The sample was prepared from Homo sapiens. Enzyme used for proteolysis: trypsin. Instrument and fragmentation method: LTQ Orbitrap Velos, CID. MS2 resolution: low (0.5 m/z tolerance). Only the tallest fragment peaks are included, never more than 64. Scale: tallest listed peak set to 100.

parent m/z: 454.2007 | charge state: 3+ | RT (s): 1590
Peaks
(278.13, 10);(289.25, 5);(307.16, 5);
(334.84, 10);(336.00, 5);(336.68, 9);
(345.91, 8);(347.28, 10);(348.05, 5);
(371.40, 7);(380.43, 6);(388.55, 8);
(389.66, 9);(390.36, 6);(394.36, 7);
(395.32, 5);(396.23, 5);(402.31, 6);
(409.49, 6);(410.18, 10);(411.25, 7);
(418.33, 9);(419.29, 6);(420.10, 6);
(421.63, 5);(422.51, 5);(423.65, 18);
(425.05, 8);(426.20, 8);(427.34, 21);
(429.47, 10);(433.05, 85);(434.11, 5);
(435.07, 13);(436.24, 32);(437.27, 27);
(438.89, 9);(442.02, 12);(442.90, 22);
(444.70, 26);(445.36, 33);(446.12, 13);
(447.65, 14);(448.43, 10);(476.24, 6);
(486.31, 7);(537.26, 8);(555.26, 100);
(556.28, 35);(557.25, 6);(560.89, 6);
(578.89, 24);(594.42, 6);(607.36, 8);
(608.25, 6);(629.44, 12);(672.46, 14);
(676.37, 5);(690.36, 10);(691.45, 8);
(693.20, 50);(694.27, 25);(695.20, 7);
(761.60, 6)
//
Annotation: 555.26 y5; 278.13 y5++; 334.84 y6++; 578.89 y10++; 693.20 b6; 347.28 b6++; 537.26 y5-H2O; 556.28 y5 isotope; 694.27 b6 isotope
Top hit: M[Oxidation]GPDM[Oxidation]ELPSHSK [good]
Mods: oxidation on M1 and oxidation on M5
Molecular formula: C55H89N15O21S2
Monoisotopic mass: 1359.5799 Da
Precursor mass error: +0.3 ppm
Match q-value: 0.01
Protein's organism: Homo sapiens
Precursor neutral mass: 1359.580 Da
Stretches of unproven order: M1-G2, P3-E6, P8-K12